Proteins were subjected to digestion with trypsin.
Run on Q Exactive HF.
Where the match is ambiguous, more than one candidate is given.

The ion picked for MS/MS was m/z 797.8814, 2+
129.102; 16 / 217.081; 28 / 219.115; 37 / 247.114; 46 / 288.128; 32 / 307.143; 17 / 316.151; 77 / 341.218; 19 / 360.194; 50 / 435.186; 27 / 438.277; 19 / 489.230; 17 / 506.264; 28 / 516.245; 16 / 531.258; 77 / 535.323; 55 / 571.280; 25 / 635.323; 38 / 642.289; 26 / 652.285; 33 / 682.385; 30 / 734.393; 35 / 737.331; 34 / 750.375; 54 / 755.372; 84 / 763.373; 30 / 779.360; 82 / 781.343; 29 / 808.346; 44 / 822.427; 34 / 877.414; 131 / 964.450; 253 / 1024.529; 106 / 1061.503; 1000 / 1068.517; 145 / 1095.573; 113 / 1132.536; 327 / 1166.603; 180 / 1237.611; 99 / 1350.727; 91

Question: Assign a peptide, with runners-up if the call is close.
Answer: TDVFAPSGGGASQLC(+57.02)K (0.99)

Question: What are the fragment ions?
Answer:
| m/z | ion |
|---|---|
| 129.102 | y1-H2O |
| 217.081 | b2 |
| 219.115 | int(FA) |
| 307.143 | y2 |
| 316.151 | b3 |
| 516.245 | b5-H2O |
| 531.258 | y11^2 |
| 635.323 | y5 |
| 763.373 | y7 |
| 877.414 | y9 |
| 964.450 | y10 |
| 1061.503 | y11 |
| 1132.536 | y12 |